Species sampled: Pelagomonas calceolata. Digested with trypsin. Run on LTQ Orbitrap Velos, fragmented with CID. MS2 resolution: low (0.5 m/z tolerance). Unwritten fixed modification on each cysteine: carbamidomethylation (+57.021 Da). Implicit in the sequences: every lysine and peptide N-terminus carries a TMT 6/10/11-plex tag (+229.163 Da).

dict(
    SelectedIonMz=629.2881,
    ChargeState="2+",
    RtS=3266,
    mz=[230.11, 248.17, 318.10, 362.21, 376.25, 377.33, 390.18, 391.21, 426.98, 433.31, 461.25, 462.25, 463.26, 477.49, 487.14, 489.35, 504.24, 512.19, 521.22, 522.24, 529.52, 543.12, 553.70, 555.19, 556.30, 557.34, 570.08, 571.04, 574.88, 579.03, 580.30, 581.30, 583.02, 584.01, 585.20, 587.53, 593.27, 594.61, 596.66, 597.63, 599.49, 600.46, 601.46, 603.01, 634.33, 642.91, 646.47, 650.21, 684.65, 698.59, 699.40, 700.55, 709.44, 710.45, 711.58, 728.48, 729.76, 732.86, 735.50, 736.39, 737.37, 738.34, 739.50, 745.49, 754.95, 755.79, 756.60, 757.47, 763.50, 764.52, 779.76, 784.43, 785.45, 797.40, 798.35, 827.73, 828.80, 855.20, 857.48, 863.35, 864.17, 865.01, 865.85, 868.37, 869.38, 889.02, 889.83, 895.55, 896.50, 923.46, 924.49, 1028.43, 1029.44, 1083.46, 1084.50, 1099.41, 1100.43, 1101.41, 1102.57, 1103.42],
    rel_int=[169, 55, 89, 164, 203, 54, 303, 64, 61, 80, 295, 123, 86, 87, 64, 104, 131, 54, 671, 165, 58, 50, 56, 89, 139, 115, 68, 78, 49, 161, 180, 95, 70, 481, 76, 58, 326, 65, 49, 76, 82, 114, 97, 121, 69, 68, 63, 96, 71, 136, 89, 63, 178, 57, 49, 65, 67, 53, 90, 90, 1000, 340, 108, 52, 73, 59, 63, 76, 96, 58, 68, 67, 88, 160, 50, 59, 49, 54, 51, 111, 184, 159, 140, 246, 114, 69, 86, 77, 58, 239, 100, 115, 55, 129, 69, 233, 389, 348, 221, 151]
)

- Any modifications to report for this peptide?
  No, none to report.

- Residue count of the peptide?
  Length: 7 residues.

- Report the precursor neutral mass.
  Result 1256.562 Da; calc: (m/z − 1.00728) × 2.

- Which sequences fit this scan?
  1. CAFEWCR 0.99

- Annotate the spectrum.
  318.10 = y2-NH3, 362.21 = a1, 390.18 = b1, 391.21 = b1 M+1, 433.31 = a2, 461.25 = b2, 462.25 = b2 M+1, 504.24 = y3-NH3, 521.22 = y3, 522.24 = y3 M+1, 580.30 = a3, 650.21 = y4, 737.37 = b4, 738.34 = b4 M+1, 797.40 = y5, 798.35 = y5 M+1, 868.37 = y6, 869.38 = y6 M+1, 923.46 = b5, 924.49 = b5 M+1, 1083.46 = b6, 1084.50 = b6 M+1

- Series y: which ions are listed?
  y3, y4, y5 and y6.